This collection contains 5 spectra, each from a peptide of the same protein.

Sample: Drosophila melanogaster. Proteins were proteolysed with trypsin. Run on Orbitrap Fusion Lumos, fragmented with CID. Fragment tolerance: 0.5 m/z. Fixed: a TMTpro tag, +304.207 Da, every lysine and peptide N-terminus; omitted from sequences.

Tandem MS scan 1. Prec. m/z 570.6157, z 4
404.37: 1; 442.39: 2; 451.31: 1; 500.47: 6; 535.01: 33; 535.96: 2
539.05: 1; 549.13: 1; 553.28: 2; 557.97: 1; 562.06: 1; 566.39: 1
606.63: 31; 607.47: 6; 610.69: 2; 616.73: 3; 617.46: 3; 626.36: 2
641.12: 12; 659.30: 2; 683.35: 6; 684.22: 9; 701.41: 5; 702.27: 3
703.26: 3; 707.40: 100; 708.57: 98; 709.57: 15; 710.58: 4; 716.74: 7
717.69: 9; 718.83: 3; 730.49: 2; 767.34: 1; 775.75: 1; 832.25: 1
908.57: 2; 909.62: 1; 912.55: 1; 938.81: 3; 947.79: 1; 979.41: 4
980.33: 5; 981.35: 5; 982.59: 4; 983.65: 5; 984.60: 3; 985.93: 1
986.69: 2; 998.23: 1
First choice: VNVLIRPDGQKK (0.99)
Fragment matches: 535.01: y4^2 | 641.12: y6^2 | 938.81: y11^2 | 617.46: b3 | 730.49: b4 | 606.63: b8^2

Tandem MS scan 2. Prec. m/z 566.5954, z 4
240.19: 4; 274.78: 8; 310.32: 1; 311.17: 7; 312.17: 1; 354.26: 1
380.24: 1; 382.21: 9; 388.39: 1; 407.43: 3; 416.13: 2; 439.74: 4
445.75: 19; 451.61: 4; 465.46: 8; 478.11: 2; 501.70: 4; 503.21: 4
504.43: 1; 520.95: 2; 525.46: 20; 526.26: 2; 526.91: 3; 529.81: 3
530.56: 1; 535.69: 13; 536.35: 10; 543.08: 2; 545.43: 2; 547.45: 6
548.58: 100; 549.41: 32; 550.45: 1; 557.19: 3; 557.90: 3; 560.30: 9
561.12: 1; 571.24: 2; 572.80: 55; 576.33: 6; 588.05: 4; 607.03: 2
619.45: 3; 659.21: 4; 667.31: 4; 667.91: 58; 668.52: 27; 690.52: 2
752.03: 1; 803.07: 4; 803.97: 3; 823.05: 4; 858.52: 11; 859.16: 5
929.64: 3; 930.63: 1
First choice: EAAPSAAKPAAAAPK (0.99)
Fragment matches: 451.61: y1 | 548.58: y2 | 274.78: y2^2 | 619.45: y3 | 690.52: y4 | 929.64: y7 | 465.46: y7^2 | 667.91: b8^2 | 823.05: b12^2 | 858.52: b13^2 | 549.41: y2+i | 930.63: y7+i

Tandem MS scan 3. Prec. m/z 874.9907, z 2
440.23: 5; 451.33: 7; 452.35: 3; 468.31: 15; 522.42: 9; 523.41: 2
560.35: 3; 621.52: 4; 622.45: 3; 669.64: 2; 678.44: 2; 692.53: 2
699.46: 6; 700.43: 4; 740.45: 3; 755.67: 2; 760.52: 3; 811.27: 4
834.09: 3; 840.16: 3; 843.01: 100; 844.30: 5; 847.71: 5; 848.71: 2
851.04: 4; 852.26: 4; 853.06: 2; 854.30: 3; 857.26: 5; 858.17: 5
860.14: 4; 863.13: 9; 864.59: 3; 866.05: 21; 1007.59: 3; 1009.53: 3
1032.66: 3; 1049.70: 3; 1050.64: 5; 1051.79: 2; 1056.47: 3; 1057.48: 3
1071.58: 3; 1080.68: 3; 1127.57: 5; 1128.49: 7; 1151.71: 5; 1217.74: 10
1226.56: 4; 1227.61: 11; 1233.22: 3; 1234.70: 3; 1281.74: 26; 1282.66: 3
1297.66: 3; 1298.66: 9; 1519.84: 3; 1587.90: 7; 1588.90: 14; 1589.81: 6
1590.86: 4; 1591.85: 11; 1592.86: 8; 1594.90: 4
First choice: YPLTTEAAM[Oxidation]K (0.98)
Fragment matches: 451.33: y1 | 740.45: y4 | 1071.58: y7 | 1281.74: y9 | 468.31: b1 | 678.44: b3 | 1009.53: b6 | 1080.68: b7 | 1151.71: b8 | 1298.66: b9 | 440.23: a1 | 866.05: prec-18^2 | 452.35: y1+i | 1282.66: y9+i

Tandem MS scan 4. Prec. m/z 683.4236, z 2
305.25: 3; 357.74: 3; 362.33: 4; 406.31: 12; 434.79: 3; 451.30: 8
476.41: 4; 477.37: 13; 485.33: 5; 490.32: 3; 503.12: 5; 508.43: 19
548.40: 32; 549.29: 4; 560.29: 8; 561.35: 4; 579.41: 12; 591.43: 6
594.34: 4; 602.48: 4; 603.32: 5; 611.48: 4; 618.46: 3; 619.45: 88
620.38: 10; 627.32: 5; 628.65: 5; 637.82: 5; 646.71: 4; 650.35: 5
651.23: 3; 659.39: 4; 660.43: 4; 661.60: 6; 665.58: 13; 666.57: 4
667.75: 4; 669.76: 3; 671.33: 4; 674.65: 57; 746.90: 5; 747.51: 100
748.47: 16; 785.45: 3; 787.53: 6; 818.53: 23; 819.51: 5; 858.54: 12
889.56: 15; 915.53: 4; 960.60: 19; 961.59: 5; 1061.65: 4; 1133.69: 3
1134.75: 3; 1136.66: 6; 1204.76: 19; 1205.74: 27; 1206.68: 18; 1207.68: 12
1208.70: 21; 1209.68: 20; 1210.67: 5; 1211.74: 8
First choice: TAAAPAAGK (0.99)
Fragment matches: 451.30: y1 | 508.43: y2 | 579.41: y3 | 747.51: y5 | 818.53: y6 | 889.56: y7 | 960.60: y8 | 406.31: b1 | 477.37: b2 | 548.40: b3 | 619.45: b4 | 787.53: b6 | 858.54: b7 | 915.53: b8 | 490.32: y2-18 | 591.43: a4 | 674.65: prec-18^2 | 549.29: b3+i | 620.38: b4+i | 748.47: y5+i | 819.51: y6+i | 961.59: y8+i

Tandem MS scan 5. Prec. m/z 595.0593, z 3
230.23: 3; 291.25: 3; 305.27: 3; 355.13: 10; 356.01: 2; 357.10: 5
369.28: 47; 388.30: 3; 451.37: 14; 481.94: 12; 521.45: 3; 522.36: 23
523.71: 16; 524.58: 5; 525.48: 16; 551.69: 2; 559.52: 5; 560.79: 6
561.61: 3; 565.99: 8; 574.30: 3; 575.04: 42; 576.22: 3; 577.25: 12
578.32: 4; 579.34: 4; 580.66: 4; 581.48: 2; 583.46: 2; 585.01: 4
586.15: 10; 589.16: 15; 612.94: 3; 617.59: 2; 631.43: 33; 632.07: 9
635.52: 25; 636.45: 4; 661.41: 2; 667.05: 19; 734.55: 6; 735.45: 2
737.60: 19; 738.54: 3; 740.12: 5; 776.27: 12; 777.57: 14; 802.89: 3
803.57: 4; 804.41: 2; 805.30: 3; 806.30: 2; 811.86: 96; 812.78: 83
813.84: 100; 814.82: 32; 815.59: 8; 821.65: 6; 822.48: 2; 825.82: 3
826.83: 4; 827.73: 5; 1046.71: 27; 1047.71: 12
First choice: KPQSVLAK (0.99)
Fragment matches: 451.37: y1 | 522.36: y2 | 635.52: y3 | 734.55: y4 | 821.65: y5 | 1046.71: y7 | 523.71: y7^2 | 737.60: b1 | 369.28: b1^2 | 481.94: b3^2 | 525.48: b4^2 | 575.04: b5^2 | 631.43: b6^2 | 667.05: b7^2 | 803.57: y5-18 | 565.99: b5-18^2 | 589.16: prec-18^3 | 636.45: y3+i | 735.45: y4+i | 738.54: b1+i | 804.41: y5-18+i | 822.48: y5+i | 1047.71: y7+i

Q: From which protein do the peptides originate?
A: IP17216p (RpL23a, A1A6X4).

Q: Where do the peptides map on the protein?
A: TAAAPAAGK (15-23), EAAPSAAKPAAAAPK (25-39), KPQSVLAK (91-98), YPLTTEAAMK (192-201), VNVLIRPDGQKK (237-248).

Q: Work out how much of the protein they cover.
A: They cover 20% of the protein, 54 of its 269 residues.